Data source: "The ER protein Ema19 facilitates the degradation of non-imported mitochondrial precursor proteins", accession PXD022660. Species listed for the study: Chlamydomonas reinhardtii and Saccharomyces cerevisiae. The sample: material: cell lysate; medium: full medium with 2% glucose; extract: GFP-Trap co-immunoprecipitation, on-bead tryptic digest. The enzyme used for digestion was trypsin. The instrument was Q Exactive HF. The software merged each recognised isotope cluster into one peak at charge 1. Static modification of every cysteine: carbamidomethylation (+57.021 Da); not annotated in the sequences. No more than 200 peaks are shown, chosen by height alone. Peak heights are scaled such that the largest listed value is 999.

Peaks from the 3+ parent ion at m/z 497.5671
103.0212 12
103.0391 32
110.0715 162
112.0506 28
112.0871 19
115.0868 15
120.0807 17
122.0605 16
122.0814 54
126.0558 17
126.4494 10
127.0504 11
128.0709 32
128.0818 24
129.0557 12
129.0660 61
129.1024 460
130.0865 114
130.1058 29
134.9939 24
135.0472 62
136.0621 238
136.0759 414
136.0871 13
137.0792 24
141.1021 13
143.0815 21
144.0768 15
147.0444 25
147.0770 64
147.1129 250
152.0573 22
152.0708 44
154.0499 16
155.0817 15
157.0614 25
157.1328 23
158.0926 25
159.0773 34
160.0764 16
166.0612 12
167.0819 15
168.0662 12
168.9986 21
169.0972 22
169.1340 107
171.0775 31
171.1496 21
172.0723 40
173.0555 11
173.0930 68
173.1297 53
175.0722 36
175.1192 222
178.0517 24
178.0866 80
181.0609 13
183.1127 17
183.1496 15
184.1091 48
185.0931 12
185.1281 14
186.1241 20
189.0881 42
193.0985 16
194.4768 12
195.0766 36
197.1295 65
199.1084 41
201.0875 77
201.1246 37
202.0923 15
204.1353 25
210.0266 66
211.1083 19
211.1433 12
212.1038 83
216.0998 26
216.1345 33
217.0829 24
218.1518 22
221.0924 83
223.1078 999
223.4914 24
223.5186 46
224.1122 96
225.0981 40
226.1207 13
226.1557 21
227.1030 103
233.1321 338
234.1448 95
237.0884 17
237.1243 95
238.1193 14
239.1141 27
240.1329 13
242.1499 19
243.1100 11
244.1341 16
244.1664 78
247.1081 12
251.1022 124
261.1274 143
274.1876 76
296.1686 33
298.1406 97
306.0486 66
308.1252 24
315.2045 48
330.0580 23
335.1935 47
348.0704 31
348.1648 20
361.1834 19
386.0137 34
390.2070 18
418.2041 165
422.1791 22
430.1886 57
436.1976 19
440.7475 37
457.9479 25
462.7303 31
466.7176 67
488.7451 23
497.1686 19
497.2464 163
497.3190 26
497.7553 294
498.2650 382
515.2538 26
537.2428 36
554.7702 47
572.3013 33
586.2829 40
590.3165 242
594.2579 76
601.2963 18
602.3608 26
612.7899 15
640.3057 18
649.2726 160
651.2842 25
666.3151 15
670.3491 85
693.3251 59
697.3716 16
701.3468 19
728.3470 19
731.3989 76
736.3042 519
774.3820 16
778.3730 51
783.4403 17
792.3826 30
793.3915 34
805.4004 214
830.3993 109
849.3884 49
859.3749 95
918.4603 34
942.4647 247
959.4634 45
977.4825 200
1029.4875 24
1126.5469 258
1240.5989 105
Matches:
  SYNPSHSQPSATSK, 99%
Mods: none; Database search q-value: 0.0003; Species: Saccharomyces cerevisiae; Precursor neutral mass: 1489.679 Da
Matched peaks: 147.1129 (y1), 234.1448 (y2), 335.1935 (y3), 590.3165 (y6), 805.4004 (y8), 942.4647 (y9), 1029.4875 (y10), 515.2538 (y10++), 1126.5469 (y11), 1240.5989 (y12), 251.1022 (b2), 129.1024 (y1-H2O), 130.0865 (y1-NH3), 216.1345 (y2-H2O), 572.3013 (y6-H2O), 701.3468 (y7-NH3), 462.7303 (y9-H2O++), 554.7702 (y11-H2O++), 693.3251 (y13-H2O++), 223.1078 (a2), 436.1976 (internal-NPSH), 537.2428 (internal-PSHSQ), 110.0715 (immonium H), 136.0759 (immonium Y), 130.1058 (y1-H2O isotope), 137.0792 (immonium Y isotope), 224.1122 (a2 isotope)